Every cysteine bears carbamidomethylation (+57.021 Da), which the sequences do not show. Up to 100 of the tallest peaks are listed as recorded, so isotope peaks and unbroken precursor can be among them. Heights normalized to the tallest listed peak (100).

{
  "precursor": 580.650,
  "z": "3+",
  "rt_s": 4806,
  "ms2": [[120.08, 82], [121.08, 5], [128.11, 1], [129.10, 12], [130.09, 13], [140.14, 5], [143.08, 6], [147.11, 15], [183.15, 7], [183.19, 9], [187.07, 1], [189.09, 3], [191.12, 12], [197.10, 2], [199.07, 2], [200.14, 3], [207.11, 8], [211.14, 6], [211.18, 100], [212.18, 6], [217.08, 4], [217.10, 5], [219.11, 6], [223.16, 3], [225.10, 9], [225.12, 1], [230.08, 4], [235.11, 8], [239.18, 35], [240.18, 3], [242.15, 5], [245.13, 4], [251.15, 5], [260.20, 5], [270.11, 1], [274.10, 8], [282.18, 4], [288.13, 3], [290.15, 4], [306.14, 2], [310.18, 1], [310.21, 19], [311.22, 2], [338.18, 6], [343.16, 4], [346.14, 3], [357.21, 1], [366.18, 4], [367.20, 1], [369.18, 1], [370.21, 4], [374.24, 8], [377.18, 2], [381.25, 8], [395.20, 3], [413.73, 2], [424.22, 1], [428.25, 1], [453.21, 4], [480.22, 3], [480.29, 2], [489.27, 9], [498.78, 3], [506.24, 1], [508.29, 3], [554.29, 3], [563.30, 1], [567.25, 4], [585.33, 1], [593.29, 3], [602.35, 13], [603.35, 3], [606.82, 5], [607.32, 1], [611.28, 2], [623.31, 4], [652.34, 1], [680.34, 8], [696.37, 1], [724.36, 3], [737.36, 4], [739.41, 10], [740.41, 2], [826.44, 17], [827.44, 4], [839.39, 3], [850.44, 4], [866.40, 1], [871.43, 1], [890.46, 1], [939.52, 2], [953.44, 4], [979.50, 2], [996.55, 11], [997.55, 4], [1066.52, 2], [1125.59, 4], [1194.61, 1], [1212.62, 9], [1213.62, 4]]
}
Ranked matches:
1) (+26)-VLAAFSEGLSHLDNLK (high, 90%)
Calculated mass: 1738.9254 Da | Intensity explained: 82% | Cleavages seen: 14 of 15 | Measured neutral mass: 1738.928 Da | Residues the ladder does not order: V1-L2
Annotated peaks:
- Imm-F, 120.08
- Imm-F isotope, 121.08
- y1-H2O, 129.10
- y1-NH3, 130.09
- internal AA, 143.08
- y1, 147.11
- internal EG, 187.07
- internal SE-CO, 189.09
- internal AF-CO, 191.12
- internal SH-CO, 197.10
- internal SE-H2O, 199.07
- internal FS-CO, 207.11
- a2, 211.18
- a2 isotope, 212.18
- internal SE, 217.08
- internal AF, 219.11
- internal HL-CO, 223.16
- internal SH, 225.10
- internal DN, 230.08
- internal FS, 235.11
- b2, 239.18
- b2 isotope, 240.18
- internal HL, 251.15
- y2, 260.20
- internal SEG, 274.10
- internal AFS-H2O, 288.13
- internal AAF, 290.15
- internal AFS, 306.14
- b3, 310.21
- b3 isotope, 311.22
- internal LSH, 338.18
- internal LDN, 343.16
- y3-NH3, 357.21
- internal HLD, 366.18
- y6²⁺, 370.21
- y3, 374.24
- internal AAFS, 377.18
- b4, 381.25
- internal GLSH, 395.20
- y7²⁺, 413.73
- internal SHLD, 453.21
- internal HLDN, 480.22
- y4, 489.27
- y9²⁺, 498.78
- y10-H2O²⁺, 554.29
- y10²⁺, 563.30
- y5-NH3, 585.33
- y5, 602.35
- y5 isotope, 603.35
- y11²⁺, 606.82
- y11²⁺ isotope, 607.32
- y6, 739.41
- y6 isotope, 740.41
- y7, 826.44
- y7 isotope, 827.44
- y8, 939.52
- y9, 996.55
- y9 isotope, 997.55
- y10, 1125.59
- y11-H2O, 1194.61
- y11, 1212.62
- y11 isotope, 1213.62

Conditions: For digestion, trypsin was used. Acquisition details: instrument Q Exactive, fragmentation HCD.